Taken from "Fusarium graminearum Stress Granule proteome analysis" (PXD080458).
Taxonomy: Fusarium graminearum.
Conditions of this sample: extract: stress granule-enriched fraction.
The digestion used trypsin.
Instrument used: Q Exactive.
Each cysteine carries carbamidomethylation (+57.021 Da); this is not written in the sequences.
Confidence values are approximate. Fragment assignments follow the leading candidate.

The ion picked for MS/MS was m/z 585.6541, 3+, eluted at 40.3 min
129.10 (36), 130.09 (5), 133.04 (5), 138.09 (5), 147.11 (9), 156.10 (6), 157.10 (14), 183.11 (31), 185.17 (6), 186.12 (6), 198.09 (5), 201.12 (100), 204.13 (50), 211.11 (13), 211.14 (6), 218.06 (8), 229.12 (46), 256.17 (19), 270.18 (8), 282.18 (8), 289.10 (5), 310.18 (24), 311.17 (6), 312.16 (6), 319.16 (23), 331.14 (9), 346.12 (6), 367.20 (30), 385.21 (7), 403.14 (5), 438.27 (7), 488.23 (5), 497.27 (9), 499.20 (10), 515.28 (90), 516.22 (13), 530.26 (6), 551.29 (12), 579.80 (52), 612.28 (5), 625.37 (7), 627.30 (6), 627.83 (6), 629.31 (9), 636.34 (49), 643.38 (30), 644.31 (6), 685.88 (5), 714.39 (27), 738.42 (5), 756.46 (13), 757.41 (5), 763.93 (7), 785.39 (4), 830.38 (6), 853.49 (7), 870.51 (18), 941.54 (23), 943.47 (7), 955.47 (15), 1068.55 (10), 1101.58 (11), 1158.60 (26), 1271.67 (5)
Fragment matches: y1-H2O at 129.10 | y1-NH3 at 130.09 | imm(C(cam)) at 133.04 | y1 at 147.11 | internal VG at 157.10 | y2-H2O at 186.12 | a2 at 201.12 | y2 at 204.13 | b2-H2O at 211.11 | internal GC at 218.06 | b2 at 229.12 | internal VVG at 256.17 | internal GVL at 270.18 | internal GCA at 289.10 | b3-H2O at 310.18 | internal PVD at 312.16 | y3 at 319.16 | internal LGC at 331.14 | internal CAN at 346.12 | b4-H2O at 367.20 | b4 at 385.21 | internal GCAN at 403.14 | y5-H2O at 497.27 | y5 at 515.28 | y10++ at 551.29 | y11++ at 579.80 | y6-H2O at 625.37 | y12-NH3++ at 627.83 | y12++ at 636.34 | y6 at 643.38 | y13++ at 685.88 | y14++ at 714.39 | y7 at 756.46 | y15++ at 763.93 | y8-NH3 at 853.49 | y8 at 870.51 | y9 at 941.54 | y10 at 1101.58 | y11 at 1158.60 | y12 at 1271.67
Putative peptide: EVVGVLGCANLKPVDGK
Posterior probability: 0.99
Mods: only the fixed ones; Elemental formula: C76H131N21O24S; Calculated mass: 1753.9397 Da; Error: +0.5 ppm; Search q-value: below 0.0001; Protein's organism: Gibberella zeae